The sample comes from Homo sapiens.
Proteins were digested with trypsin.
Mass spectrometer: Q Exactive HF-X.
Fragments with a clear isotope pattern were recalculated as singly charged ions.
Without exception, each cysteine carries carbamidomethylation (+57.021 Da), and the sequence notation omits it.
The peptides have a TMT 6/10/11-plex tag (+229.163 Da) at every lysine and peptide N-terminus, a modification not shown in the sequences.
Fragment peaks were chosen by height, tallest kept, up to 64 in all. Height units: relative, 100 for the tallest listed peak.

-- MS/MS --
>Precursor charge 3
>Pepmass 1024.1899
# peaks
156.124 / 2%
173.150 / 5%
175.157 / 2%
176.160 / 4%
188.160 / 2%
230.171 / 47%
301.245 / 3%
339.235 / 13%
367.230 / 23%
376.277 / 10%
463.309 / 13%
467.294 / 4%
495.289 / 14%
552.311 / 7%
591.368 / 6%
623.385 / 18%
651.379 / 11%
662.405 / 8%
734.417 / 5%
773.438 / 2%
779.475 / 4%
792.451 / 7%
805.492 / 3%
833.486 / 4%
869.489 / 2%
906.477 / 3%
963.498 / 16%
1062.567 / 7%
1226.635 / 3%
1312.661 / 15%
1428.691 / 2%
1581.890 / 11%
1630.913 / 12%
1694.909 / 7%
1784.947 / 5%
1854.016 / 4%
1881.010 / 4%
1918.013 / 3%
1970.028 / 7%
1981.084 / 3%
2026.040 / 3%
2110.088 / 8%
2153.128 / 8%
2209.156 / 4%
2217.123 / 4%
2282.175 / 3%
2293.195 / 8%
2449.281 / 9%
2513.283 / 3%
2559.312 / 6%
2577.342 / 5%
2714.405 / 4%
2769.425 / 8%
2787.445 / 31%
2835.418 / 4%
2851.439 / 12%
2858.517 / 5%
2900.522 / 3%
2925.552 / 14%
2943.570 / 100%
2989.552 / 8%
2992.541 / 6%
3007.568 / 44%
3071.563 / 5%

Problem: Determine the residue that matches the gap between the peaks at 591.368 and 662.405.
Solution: Observed 71.037, residue mass 71.037, matched to alanine (A).

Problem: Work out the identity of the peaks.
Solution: 230.171 = whole tag; 367.230 = b1; 623.385 = a4; 963.498 = y7; 1312.661 = y10; 495.289 = b2; 339.235 = a1; 463.309 = y2; 651.379 = b4; 376.277 = y1; 662.405 = y4; 2110.088 = y16-CH4SO; 1694.909 = b12-CH4SO; 552.311 = b3; 1970.028 = y14; 1062.567 = y8; 591.368 = y3; 734.417 = b5-CH4SO; 1784.947 = y12; 467.294 = a2; 2209.156 = y17-CH4SO; 833.486 = b6-CH4SO; 906.477 = y6; 773.438 = y5-H2O

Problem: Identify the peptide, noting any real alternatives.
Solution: HQGVM[+15.9949]VGM[+15.9949]GQKDSYVGDEAQSK (0.99)

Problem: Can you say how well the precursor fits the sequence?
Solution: m/z calculated: 1024.1895. Resulting error: +0.3 ppm.

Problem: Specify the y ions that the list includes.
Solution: y1, y2, y3, y4, y6, y7, y8, y10, y12 and y14.

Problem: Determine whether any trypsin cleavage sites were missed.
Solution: 1 altogether: after K11.